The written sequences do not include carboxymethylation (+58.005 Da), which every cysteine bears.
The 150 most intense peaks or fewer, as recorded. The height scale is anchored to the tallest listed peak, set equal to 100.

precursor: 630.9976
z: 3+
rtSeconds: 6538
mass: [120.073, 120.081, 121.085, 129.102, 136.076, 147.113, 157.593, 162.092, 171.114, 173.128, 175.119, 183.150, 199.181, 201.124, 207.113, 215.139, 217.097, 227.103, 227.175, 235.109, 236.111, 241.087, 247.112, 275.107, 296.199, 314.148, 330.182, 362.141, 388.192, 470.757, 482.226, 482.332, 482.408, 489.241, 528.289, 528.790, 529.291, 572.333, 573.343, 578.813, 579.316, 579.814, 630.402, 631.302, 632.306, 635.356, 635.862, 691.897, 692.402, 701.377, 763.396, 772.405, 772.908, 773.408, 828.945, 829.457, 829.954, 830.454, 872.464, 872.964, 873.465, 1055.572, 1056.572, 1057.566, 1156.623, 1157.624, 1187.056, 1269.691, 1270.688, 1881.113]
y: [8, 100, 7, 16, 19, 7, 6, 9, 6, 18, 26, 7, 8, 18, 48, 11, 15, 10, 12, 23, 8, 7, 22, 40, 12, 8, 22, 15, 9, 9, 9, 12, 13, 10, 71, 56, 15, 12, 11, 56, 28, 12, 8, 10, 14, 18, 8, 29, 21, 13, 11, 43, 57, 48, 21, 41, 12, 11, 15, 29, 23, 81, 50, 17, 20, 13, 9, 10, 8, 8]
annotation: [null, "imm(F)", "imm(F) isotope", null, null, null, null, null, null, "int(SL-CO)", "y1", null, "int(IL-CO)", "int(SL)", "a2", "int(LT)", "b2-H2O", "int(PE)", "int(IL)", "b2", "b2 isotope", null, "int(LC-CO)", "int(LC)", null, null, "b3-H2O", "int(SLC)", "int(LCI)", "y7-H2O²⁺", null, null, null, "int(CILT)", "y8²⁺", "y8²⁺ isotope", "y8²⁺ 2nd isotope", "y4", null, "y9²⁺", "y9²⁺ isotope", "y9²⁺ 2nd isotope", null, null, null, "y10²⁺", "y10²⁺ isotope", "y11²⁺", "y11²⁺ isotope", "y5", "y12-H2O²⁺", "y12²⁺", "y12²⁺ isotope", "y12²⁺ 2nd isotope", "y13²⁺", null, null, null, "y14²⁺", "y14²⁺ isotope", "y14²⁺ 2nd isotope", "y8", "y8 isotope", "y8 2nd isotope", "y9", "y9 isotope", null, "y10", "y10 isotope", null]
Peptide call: FSLCILTPEKEHFIR
Confidence in the match: 99%
Modified residues: only the fixed ones | Molecular formula: C87H135N21O24S | Precursor mass error: +0.0 ppm | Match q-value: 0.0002 | Protein's organism: Homo sapiens | Order not shown by the fragments: P8-K10, H12-I14

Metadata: Organism of origin: Homo sapiens. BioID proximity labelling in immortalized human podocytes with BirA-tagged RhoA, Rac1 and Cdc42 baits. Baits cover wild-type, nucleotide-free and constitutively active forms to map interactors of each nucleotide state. Conditions of this sample: material: immortalized podocytes, streptavidin pulldown; treatment: BioID bait Rac1; genotype: nucleotide-free mutant. The protein sample was treated with trypsin for digestion. Acquisition instrument: Orbitrap Fusion.